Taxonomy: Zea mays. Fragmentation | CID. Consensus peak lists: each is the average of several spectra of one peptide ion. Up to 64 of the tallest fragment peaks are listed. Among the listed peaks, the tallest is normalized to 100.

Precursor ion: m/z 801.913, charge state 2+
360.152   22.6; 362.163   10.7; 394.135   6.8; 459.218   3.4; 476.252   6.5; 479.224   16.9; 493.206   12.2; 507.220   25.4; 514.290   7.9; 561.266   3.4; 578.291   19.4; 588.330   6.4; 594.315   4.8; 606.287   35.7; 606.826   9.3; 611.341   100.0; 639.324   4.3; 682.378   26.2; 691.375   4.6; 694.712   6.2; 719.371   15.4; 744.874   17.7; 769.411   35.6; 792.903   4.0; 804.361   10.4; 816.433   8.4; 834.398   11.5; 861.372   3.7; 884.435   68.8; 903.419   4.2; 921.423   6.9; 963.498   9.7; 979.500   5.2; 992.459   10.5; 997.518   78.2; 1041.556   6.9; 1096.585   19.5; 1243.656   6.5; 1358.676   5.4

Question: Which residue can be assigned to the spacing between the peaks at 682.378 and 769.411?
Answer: The gap equals 87.033 and corresponds to serine (S), which has a residue mass of 87.032.

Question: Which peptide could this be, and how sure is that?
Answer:
1. LMDFVIDSAPPELR, very strong, 99%

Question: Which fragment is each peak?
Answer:
611.341: y5
997.518: y9
884.435: y8
606.287: b5
769.411: y7
682.378: y6
507.220: b4
360.152: b3
1096.585: y10
578.291: a5
479.224: a4
719.371: b6
493.206: internal-MDFV
834.398: b7
362.163: internal-DFV
992.459: b9
514.290: y4
921.423: b8
394.135: internal-MDF
1243.656: y11
1358.676: y12
979.500: y9-H2O
594.315: y5-NH3
691.375: a6
903.419: b8-H2O
792.903: precursor-H2O 2+

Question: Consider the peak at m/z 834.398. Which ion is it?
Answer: m/z: 834.398 | Ion: b7 | Description: the first 7 residues (LMDFVID), charge 1+

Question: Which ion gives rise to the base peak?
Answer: Peak m/z 611.341 -> y5: the last 5 residues (PPELR), charge 1+.

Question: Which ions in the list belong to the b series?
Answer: b3, b4, b5, b6, b7, b8 and b9.

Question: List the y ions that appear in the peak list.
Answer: y4, y5, y6, y7, y8, y9, y10, y11 and y12.